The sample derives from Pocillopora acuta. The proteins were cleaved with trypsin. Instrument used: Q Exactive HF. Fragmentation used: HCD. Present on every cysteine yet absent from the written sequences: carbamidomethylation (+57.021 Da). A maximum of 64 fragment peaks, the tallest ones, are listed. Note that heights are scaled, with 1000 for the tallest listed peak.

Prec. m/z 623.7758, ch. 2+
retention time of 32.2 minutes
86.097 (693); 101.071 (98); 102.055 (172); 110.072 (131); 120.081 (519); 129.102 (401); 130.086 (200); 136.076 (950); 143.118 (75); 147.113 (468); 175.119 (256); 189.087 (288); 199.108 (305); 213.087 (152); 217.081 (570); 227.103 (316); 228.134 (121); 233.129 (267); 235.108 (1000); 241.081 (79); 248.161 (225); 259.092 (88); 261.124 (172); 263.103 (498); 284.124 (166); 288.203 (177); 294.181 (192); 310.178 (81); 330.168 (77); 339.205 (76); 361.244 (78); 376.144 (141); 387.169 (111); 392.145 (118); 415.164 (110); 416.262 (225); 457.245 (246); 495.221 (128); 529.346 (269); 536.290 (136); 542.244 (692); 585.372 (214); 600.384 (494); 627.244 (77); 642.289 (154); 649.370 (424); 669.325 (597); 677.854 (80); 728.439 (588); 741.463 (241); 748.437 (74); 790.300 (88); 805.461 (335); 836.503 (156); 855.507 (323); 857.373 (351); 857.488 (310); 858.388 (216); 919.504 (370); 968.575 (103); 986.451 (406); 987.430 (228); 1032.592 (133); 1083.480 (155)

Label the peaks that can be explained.
  147.11 y1
  294.18 y2
  457.25 y3
  669.33 y5
  1083.48 y9
  542.24 y9 2+
  261.12 b2
  129.10 y1-H2O
  130.09 y1-NH3
  233.13 a2
  284.12 internal-PEG
  415.16 internal-PEGM
  627.24 internal-PEGMPD
  102.06 immonium E
  120.08 immonium F
  136.08 immonium Y

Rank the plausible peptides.
YPEGMPDYFK
Reliability: fairly high
Not ruled out: none

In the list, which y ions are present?
y1, y2, y3, y5 and y9.